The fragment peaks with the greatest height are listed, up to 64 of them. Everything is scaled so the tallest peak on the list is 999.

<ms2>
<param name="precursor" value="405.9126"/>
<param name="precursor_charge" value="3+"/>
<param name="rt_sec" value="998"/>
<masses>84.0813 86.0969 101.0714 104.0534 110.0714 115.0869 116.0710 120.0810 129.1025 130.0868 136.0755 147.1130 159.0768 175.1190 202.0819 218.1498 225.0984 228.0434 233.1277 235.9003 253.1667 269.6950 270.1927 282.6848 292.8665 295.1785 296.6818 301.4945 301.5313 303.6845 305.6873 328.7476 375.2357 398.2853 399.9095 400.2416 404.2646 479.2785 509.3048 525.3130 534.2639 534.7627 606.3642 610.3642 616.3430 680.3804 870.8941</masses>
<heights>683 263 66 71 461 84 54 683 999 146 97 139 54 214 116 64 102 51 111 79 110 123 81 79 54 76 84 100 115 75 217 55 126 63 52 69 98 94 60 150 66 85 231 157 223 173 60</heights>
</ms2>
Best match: LRKPDPYKAK, confident
Molecular formula: C56H94N16O14
Precursor mass error: +2.0 ppm
Intensity explained: 48%
From protein: Large ribosomal subunit protein uL6 (rplF, A0ABY6IA43)
Position in protein: 152-161
Explained peaks: Imm-K-NH3 84.0813; Imm-L/I 86.0969; y1-H2O 129.1025; y1-NH3 130.0868; Imm-Y 136.0755; y1 147.1130; y2 218.1498; b2-NH3 253.1667; b2 270.1927; b5-H2O++ 296.6818; y5++ 303.6845; b5++ 305.6873; b3 398.2853; precursor-H2O+++ 399.9095; precursor-H2O+++ 13C 400.2416; y4 509.3048; y5 606.3642; b5 610.3642

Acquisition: In terms of species, the sample is from Streptomyces peucetius subsp. caesius. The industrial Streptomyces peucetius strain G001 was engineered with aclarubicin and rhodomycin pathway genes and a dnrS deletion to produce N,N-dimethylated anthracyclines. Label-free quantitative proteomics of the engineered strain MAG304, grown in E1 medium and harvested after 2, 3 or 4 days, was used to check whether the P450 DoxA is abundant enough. Proteins were digested with trypsin. MS/MS on Q Exactive HF, fragmentation by HCD.